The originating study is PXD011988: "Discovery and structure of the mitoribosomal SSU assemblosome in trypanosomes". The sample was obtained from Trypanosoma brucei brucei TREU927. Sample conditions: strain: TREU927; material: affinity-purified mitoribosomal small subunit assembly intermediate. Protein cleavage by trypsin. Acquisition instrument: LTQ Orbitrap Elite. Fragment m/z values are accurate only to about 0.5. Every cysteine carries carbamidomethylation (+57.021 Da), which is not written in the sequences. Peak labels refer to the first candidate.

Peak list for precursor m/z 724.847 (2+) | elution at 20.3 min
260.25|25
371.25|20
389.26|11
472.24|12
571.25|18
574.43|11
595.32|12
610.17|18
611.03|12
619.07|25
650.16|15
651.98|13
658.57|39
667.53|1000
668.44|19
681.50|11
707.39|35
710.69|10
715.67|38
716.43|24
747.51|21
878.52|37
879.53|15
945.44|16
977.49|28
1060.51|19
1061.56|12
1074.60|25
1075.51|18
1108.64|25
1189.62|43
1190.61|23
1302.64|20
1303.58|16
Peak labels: 260.25: y2 | 371.25: y3-18 | 389.26: y3 | 472.24: b4 | 619.07: y10^2+ | 658.57: y11-18^2+ | 667.53: y11^2+ | 747.51: y6 | 878.52: y7 | 879.53: y7 M+1 | 945.44: b8 | 977.49: y8 | 1060.51: b9 | 1061.56: b9 M+1 | 1108.64: y9 | 1189.62: b10 | 1190.61: b10 M+1 | 1302.64: b11 | 1303.58: b11 M+1
Leading candidate: DPQMVMSRDELK
Match probability: 0.99
Monoisotopic mass: 1447.6799 Da
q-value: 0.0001
Protein match: Uncharacterized protein (Tb04.3I12.370, Q583E9)
Residues: 58-69